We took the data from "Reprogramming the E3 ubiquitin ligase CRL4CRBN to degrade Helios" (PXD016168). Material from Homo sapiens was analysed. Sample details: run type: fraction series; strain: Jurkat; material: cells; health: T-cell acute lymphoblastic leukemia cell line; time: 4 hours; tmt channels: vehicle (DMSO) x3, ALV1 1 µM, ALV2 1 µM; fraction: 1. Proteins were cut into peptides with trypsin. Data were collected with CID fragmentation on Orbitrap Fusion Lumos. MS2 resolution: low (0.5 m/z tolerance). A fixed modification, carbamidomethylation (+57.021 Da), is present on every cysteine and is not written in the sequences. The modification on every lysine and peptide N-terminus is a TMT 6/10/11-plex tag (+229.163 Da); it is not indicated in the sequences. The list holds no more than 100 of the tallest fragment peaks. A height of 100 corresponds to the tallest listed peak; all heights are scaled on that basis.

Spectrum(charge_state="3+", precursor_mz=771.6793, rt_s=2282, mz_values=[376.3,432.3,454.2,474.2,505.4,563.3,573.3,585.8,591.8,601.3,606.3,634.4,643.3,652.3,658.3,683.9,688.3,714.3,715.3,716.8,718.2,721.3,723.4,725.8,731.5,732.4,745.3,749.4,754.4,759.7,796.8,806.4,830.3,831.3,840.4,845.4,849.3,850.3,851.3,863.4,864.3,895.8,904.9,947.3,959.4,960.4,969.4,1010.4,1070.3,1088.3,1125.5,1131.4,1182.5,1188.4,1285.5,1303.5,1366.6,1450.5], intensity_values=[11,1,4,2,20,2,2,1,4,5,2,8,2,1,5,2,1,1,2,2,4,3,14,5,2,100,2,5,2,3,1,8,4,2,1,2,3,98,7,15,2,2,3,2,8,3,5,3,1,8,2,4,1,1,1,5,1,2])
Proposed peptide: NDM(ox)DEPPSGDFGGDEEK
ID confidence: 99%
PTMs: oxidation on M3; Elemental formula: C90[13C]8H147N21[15N]2O39S; Monoisotopic mass: 2312.0156 Da; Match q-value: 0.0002; Neutral mass: 2312.016 Da; Order taken from the database: N1-M3, P7-S8
Fragment assignments:
mz,ion
376.3,y1
505.4,y2
591.8,y9^2
606.3,b3
634.4,y3
643.3,b10-H2O^2
716.8,b11-H2O^2
721.3,b4
723.4,y12-H2O^2
725.8,b11^2
732.4,y12^2
749.4,y4
754.4,b12^2
806.4,y5
850.3,b5
851.3,b5 isotope
863.4,y6
864.3,y6 isotope
895.8,b15-H2O^2
904.9,b15^2
947.3,b6
969.4,b16^2
1010.4,y7
1125.5,y8
1131.4,b8
1182.5,y9
1303.5,b10
1366.6,y11
1450.5,b11